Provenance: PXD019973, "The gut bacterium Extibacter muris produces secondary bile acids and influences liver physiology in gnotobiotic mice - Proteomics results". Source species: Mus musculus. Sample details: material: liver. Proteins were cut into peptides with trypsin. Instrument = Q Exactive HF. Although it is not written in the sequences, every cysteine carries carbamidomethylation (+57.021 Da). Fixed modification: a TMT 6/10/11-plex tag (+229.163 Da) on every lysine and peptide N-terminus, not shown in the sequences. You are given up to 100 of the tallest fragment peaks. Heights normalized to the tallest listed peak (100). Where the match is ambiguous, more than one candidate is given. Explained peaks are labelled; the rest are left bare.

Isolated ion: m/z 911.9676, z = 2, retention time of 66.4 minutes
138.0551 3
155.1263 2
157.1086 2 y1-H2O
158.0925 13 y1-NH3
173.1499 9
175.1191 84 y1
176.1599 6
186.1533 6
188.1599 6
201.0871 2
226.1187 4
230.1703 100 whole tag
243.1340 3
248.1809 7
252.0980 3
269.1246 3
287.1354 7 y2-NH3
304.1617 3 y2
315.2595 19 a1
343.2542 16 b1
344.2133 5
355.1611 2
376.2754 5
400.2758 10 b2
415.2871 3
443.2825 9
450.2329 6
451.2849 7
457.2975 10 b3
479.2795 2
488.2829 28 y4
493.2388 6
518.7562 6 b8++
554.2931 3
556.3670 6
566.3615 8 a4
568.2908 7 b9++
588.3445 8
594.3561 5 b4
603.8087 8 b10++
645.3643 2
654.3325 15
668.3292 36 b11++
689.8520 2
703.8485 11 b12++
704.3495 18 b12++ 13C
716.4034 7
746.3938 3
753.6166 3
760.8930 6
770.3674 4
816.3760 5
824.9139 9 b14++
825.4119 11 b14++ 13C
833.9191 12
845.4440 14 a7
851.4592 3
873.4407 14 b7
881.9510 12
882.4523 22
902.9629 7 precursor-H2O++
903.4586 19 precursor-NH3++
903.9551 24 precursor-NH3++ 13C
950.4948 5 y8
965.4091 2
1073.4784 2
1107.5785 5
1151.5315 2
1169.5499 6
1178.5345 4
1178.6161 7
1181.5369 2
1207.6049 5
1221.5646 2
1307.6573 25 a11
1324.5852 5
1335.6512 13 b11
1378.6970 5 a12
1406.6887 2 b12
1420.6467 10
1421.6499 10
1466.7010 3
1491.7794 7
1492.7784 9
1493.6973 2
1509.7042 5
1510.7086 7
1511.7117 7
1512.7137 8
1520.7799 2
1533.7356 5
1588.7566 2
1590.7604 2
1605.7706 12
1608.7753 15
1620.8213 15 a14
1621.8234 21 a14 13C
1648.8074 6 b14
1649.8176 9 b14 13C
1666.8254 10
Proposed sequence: IGGHGAEYVAEALER with a sodium ion in place of a proton (+21.982 Da); the site is not settled (90%)
Protein's organism: Mus musculus